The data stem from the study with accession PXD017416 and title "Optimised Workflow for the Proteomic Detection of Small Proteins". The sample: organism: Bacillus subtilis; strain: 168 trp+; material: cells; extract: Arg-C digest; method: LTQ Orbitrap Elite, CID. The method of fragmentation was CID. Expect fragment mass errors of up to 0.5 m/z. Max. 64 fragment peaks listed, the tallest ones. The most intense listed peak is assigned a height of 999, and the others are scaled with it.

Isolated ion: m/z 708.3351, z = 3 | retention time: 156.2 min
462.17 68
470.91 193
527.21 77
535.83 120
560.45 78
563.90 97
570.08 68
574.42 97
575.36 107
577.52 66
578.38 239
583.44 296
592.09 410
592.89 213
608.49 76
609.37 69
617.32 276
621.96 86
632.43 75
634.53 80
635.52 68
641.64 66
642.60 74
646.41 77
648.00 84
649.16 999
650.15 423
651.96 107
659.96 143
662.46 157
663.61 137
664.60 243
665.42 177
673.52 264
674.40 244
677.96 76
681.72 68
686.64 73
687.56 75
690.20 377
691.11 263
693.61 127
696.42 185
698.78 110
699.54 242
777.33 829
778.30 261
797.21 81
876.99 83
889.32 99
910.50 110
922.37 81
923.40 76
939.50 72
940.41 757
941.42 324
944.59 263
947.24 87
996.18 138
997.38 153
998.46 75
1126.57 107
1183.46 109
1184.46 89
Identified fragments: 462.17 (y4), 575.36 (y5 +I), 777.33 (y7 +N[Deamidated]S), 940.41 (y8 +Y), 470.91 (y8^2+), 1126.57 (y9 +W), 563.90 (y9^2+), 910.50 (b7), 997.38 (b8 +S), 1183.46 (b9 +W), 592.09 (b9^2+), 889.32 (b14^2+), 939.50 (b15^2+ +T), 617.32 (b5-H2O), 583.44 (b9-H2O^2+), 662.46 (y6 or y11-H2O^2+), 778.30 (y7 iso1), 941.42 (y8 iso1), 998.46 (b8 iso1), 1184.46 (b9 iso1)
Best hit: IPHWTM[Oxidation]QSWYN[Deamidated]SIDTVK
Confidence: 95%
Close rivals: n/a
Cleavages seen: 8 of 16; Measured neutral mass: 2121.983 Da; Order not fixed by the main ion series: I1-Q7, N11-S12, V16-K17